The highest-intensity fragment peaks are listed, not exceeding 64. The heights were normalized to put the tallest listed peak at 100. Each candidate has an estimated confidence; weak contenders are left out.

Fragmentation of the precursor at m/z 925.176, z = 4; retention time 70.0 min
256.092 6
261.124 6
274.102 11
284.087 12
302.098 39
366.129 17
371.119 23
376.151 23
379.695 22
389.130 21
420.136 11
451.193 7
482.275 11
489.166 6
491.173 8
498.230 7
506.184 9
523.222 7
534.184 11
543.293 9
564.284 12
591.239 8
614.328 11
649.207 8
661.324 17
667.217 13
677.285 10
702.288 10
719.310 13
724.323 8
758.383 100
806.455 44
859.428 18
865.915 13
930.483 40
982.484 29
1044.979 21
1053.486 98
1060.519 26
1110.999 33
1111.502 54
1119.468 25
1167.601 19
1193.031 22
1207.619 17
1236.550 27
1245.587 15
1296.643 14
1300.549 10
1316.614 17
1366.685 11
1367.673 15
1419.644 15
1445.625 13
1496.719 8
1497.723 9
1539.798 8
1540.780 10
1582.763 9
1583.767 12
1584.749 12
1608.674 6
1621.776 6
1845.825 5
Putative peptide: GQPGSAYDGTGQPSAAYLSMSQGAVANANSTPPPYER
Match probability: 0.90
PTMs: none
Monoisotopic mass: 3696.6751 Da
Share of listed intensity explained: 26%
Bonds covered: 11 of 36
Source protein: RNA-binding protein 14 (Rbm14, Q8C2Q3)
Residues: 542-578
Species: Mus musculus
Neutral mass: 3696.675 Da
Stretches of unproven order: G1-A6, Y7-Q12, P13-A16, L18-V25, N27-A28, N29-S30, P34-R37
Ion assignments: y6 758.383; y9 1060.519; b12 1119.468; y6++ 379.695; y7 859.428; y5 661.324; y12 1316.614; y11 1245.587; b16 1445.625; y4 564.284; internal DGT 274.102; internal PGSAYD 591.239; b6 498.230; internal DGT-H2O 256.092; b17 1608.674
Likely interfering peptide: DGESYDPYDFSEAETQMPQVHTPK (3+), giving b3 302.098; b4 389.130; b6 667.217; y7 806.455

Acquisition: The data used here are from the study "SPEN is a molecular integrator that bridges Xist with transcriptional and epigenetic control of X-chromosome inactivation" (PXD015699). organism=Mus musculus. Experimental condition: material: nuclear extract; extract: GFP-trap immunoprecipitate. Protease used: trypsin. Mass spectrometer: Q Exactive HF-X. Fragmentation method: HCD.